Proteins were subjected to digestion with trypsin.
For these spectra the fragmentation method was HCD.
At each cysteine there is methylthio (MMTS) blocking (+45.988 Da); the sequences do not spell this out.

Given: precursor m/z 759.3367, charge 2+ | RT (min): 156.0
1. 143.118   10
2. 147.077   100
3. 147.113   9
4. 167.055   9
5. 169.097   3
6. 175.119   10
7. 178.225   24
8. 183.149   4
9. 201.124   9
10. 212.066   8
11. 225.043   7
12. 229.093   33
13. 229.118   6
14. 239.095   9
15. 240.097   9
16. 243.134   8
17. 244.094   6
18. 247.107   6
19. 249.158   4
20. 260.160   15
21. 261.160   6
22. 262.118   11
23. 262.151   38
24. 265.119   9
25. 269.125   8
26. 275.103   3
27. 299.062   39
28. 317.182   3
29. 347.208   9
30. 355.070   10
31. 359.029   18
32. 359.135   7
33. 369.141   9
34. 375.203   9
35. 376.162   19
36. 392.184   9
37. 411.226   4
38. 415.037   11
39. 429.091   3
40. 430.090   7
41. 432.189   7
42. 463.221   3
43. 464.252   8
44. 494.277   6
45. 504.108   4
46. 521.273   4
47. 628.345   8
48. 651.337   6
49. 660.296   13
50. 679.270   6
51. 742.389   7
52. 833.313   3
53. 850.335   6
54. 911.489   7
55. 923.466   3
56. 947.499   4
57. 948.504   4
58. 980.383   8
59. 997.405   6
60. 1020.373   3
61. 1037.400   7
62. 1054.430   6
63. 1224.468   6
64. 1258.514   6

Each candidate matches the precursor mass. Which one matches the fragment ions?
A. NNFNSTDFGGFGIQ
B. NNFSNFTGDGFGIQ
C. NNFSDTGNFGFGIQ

C: NNFSDTGNFGFGIQ. The b and y ions that match come to 10 for A, 10 for B and 12 for C.

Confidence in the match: 99%
Fragment ions:
m/z 147.08: y1
m/z 229.09: b2
m/z 376.16: b3
m/z 260.16: y2
m/z 262.12: int GFG
m/z 375.20: int GFGI
m/z 980.38: b9-NH3
m/z 212.07: b2-NH3
m/z 243.13: y2-NH3
m/z 464.25: y4
m/z 1037.40: b10-NH3
m/z 359.14: b3-NH3
m/z 1258.51: b12
m/z 850.34: b8
m/z 1054.43: b10
m/z 679.27: b6
m/z 997.41: b9
m/z 521.27: y5
m/z 833.31: b8-NH3
m/z 317.18: y3